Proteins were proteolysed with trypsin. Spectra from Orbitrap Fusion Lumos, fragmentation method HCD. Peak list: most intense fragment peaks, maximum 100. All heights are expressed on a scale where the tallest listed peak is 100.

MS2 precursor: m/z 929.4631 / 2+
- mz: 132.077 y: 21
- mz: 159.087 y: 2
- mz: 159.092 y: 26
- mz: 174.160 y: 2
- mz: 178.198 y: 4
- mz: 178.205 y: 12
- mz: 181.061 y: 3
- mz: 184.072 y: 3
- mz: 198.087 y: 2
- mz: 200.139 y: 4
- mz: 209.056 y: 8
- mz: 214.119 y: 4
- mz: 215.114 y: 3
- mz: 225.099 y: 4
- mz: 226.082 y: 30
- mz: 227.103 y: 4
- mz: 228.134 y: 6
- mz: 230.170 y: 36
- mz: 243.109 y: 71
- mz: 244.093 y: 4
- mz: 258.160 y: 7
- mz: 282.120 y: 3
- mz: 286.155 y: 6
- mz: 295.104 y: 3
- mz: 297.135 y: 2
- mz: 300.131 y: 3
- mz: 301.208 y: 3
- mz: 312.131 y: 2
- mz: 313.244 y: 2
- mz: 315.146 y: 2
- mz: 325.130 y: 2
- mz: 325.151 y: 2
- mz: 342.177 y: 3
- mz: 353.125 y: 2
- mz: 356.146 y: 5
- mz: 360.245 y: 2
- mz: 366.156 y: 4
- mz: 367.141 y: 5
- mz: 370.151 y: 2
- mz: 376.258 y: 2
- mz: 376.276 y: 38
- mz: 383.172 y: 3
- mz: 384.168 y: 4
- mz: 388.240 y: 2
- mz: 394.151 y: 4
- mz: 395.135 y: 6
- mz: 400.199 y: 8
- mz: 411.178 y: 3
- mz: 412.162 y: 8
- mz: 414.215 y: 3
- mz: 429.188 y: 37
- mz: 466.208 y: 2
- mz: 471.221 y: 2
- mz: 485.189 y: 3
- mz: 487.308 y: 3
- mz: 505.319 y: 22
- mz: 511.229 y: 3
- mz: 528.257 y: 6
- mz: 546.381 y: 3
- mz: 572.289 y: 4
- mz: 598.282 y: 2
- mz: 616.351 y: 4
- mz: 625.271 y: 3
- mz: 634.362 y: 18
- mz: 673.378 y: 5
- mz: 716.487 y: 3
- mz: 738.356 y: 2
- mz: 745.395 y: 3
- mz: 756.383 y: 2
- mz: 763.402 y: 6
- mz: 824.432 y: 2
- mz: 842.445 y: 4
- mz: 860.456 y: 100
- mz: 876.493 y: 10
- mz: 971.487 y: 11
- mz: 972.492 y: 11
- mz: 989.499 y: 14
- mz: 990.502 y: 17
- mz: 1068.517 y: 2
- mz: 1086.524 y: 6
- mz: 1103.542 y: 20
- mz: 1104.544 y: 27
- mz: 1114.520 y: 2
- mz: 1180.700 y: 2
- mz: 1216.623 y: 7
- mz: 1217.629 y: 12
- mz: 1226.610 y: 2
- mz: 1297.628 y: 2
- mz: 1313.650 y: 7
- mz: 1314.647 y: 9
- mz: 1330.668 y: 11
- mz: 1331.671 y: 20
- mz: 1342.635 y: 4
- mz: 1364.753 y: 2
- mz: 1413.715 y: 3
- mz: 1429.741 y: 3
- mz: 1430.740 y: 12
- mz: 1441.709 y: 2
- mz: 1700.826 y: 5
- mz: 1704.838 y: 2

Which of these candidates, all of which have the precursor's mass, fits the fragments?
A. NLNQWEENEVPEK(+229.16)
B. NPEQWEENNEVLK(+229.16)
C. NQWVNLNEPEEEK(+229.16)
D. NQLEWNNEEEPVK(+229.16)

Candidate C. Ion types: b and y; matched: 4 for A, 1 for B, 13 for C and 2 for D.

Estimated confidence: 0.99
Fragment ions: {"376.276": "y1", "505.319": "y2", "634.362": "y3", "763.402": "y4", "860.456": "y5", "989.499": "y6", "1103.542": "y7", "1216.623": "y8", "1330.668": "y9", "1429.741": "y10", "243.109": "b2", "429.188": "b3", "528.257": "b4", "487.308": "y2-H2O", "616.351": "y3-H2O", "745.395": "y4-H2O", "842.445": "y5-H2O", "971.487": "y6-H2O", "1086.524": "y7-NH3", "1313.650": "y9-NH3", "225.099": "b2-H2O", "226.082": "b2-NH3", "411.178": "b3-H2O", "412.162": "b3-NH3", "511.229": "b4-NH3", "625.271": "b5-NH3", "738.356": "b6-NH3", "215.114": "a2", "200.139": "internal NL-CO", "214.119": "internal VN", "227.103": "internal EP", "228.134": "internal NL", "244.093": "internal NE", "258.160": "internal WV-CO", "286.155": "internal WV", "315.146": "internal QW", "342.177": "internal NLN", "356.146": "internal EPE", "400.199": "internal WVN", "414.215": "internal QWV", "471.221": "internal NLNE", "485.189": "internal EPEE", "159.092": "Imm-W", "230.170": "whole tag", "972.492": "y6-H2O M+1", "990.502": "y6 M+1", "1104.544": "y7 M+1", "1314.647": "y9-NH3 M+1"}